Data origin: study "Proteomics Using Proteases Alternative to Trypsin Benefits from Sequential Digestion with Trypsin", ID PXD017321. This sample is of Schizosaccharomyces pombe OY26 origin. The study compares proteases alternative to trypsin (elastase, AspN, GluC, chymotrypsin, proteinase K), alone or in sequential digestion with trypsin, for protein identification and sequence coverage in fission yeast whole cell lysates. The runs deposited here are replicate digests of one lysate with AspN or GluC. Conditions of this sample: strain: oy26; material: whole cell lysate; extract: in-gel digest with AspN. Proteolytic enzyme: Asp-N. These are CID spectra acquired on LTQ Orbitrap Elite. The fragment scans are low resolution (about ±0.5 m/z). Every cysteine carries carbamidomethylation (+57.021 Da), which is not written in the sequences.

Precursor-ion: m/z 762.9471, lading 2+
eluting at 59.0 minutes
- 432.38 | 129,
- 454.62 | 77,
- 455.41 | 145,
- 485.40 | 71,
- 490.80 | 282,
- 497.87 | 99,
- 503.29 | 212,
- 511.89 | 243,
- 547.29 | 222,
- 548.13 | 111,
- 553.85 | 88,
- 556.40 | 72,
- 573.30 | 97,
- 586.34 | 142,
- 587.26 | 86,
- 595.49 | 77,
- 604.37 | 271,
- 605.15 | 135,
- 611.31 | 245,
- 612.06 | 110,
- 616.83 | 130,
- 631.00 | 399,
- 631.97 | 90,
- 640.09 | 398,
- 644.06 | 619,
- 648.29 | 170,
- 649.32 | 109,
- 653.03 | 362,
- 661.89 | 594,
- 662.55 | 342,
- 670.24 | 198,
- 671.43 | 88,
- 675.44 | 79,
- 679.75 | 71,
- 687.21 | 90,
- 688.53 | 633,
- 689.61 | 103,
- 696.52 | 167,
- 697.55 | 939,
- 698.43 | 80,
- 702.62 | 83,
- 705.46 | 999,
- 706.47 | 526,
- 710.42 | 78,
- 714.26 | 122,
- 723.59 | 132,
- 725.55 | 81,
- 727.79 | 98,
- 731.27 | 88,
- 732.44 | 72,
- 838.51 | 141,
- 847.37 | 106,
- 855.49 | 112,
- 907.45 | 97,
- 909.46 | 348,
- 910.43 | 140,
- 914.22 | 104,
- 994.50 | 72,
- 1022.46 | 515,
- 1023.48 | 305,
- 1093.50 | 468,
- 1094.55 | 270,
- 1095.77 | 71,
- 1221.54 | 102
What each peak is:
503.29  y5
687.21  y7 +AI
855.49  y9 +PA
705.46  y14²⁺
556.40  b5
670.24  b6 +N
909.46  b9 +PAA
1022.46  b10 +I
511.89  b10²⁺
1093.50  b11 +A
1221.54  b12 +K
661.89  b13²⁺ +T
697.55  b14²⁺ +A
994.50  a10
838.51  b8 or y9-NH3
671.43  b6+i
910.43  b9+i
1023.48  b10+i
1094.55  b11+i
Plausible peptides:
- DGKRVNPAAIAKTAL (high)
Mods: none
Theoretical neutral mass: 1523.8784 Da
Explained intensity: 43%
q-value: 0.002
Protein's organism: Schizosaccharomyces pombe
Measured neutral mass: 1523.880 Da
Order taken from the database: G2-V5, P7-A8